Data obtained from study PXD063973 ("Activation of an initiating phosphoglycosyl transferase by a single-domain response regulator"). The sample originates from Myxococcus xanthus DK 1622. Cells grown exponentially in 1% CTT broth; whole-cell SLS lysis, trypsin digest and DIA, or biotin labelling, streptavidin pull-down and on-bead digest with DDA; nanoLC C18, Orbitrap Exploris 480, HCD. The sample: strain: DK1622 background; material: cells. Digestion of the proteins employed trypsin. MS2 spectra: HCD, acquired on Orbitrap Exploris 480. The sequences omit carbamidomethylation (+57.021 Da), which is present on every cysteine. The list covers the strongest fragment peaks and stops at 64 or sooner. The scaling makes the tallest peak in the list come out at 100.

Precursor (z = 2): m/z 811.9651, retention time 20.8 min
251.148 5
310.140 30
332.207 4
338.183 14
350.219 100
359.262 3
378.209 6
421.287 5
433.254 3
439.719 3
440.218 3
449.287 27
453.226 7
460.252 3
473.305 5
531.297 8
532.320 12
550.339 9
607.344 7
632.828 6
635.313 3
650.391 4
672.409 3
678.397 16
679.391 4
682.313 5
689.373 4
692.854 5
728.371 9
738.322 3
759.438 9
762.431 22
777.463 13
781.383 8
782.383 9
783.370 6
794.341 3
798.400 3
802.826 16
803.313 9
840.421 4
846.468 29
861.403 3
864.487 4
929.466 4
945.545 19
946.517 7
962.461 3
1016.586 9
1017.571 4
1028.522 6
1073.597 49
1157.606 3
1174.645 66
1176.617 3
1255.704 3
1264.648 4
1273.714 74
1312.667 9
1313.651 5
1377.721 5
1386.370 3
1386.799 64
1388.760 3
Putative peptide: VHIVTGAVSSAQNIVK, 99%
Mods: none
Theoretical neutral mass: 1621.9152 Da
Mass error: +0.3 ppm
Share of listed intensity explained: 72%
Bonds covered: 13 of 15
Precursor neutral mass: 1621.916 Da
What each peak is: int. HI 251.148 | b3-H2O 332.207 | b3 350.219 | y3 359.262 | b4 449.287 | y4 473.305 | b5-H2O 532.320 | b5 550.339 | b6 607.344 | b13++ 632.828 | y6 672.409 | b7 678.397 | b14++ 689.373 | y7 759.438 | y15++ 762.431 | b8 777.463 | y8 846.468 | b9 864.487 | y9 945.545 | y10 1016.586 | y11 1073.597 | y12-NH3 1157.606 | y12 1174.645 | y13-H2O 1255.704 | b13 1264.648 | y13 1273.714 | b14 1377.721 | y14 1386.799